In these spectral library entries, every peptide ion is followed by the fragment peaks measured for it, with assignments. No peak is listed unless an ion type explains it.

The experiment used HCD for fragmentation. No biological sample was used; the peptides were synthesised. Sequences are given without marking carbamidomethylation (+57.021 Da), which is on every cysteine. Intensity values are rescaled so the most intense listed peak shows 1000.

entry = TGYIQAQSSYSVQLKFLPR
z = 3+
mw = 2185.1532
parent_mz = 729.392
         m/z    intensity        label
--------------------------------------
     101.071           46   immonium Q
     120.081          155   immonium F
     136.076         1000   immonium Y
     159.076           59           b2
     172.107           36    int QA-CO
     175.119          133           y1
     200.103           92       int QA
     216.097           38       int QS
     242.150           88       int IQ
     255.145           52       y2-NH3
     272.171          171           y2
     287.136           34      int AQS
     304.128           37       b3-H2O
     322.139          311           b3
     328.162           39      int QAQ
     385.254          103           y3
     407.230           50           a4
     435.223           43           b4
     532.326          173           y4
     544.336           38         y9++
     660.422          145           y5
     768.416           52    y13-NH3++
     773.499          127           y6
     812.438           36        y14++
     867.963           40    y15-NH3++
     901.564          208           y7
    1000.615          154           y8
    1087.670          170           y9
    1250.743          117          y10
    1337.752           74          y11
    1424.791          157          y12
    1552.847           39          y13
//
Probability: 0.99

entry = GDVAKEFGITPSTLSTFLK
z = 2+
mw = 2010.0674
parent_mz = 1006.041
         m/z    intensity        label
--------------------------------------
     120.081          174   immonium F
     129.102         1000       y1-H2O
     130.086           80       y1-NH3
     147.113          178           y1
     171.113           66       int VA
     200.139          397       int AK
     215.139           55       int IT
     240.133          124   int KE-H2O
     244.129          112           a3
     249.124           97       int TF
     258.144           67       int KE
     260.196          187           y2
     272.124          687           b3
     286.139          162      int DVA
     311.172           61  int AKE-H2O
     315.168           83           a4
     318.145          108  int STF-H2O
     329.184           64      int AKE
     334.141           70      int EFG
     336.156           54      int STF
     343.161          246           b4
     399.223          116     int ITPS
     407.265          128           y3
     428.251           91     int VAKE
     471.256           53           b5
     486.254           75    int PSTLS
     508.313          171           y4
     572.305           57           a6
     582.289          174       b6-H2O
     595.346          262           y5
     600.299          308           b6
     708.428          100           y6
     809.475           75           y7
     917.472           94           b9
     993.562          372           y9
    1018.521          117          b10
    1094.610          156          y10
    1411.776           94          y13
//
Probability: 0.99